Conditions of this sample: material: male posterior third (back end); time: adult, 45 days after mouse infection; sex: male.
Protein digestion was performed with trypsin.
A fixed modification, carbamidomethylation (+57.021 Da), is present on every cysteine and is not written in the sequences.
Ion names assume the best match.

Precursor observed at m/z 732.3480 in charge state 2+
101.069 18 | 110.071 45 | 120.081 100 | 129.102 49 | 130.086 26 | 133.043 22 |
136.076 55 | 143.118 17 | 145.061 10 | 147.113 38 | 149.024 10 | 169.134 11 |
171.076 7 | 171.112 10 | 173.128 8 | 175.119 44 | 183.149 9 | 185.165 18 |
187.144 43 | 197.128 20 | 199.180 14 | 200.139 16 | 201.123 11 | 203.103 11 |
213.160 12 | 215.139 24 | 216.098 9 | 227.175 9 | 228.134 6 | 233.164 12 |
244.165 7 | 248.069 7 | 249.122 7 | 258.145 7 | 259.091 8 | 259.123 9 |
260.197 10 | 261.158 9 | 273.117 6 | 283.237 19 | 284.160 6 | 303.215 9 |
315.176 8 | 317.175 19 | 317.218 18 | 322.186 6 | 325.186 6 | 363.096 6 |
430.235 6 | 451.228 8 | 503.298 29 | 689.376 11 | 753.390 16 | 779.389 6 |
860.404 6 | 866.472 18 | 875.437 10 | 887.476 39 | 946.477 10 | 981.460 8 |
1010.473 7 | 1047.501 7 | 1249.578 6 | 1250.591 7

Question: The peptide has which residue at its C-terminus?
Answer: Lysine, i.e. K.

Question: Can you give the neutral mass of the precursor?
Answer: 1462.681 Da. Working: subtract the proton mass 1.00728 from the m/z, then multiply by 2.

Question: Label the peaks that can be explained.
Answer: 147.113 = y1 +K | 260.197 = y2 +L | 317.218 = y3 +G | 503.298 = y4 +W | 689.376 = y5 +W | 887.476 = y7 +PT | 1047.501 = y8 +C | 215.139 = b2 +LT | 129.102 = y1-H2O | 130.086 = y1-NH3 | 197.128 = b2-H2O | 284.160 = b3-H2O | 187.144 = a2 | 363.096 = int(SDC) | 133.043 = imm C(cam)

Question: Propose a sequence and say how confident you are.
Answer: LTSDCPTWWGLK - highly likely

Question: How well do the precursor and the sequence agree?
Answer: A theoretical m/z of 732.3530 puts the error at -6.9 ppm.

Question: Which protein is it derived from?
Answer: Lipase maturation factor (A0A3Q0KDM3), residues 180 to 191.

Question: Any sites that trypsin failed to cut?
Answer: No missed sites.

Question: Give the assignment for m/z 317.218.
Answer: The signal at m/z 317.218 corresponds to y3, namely the last 3 residues (GLK), charge 1+.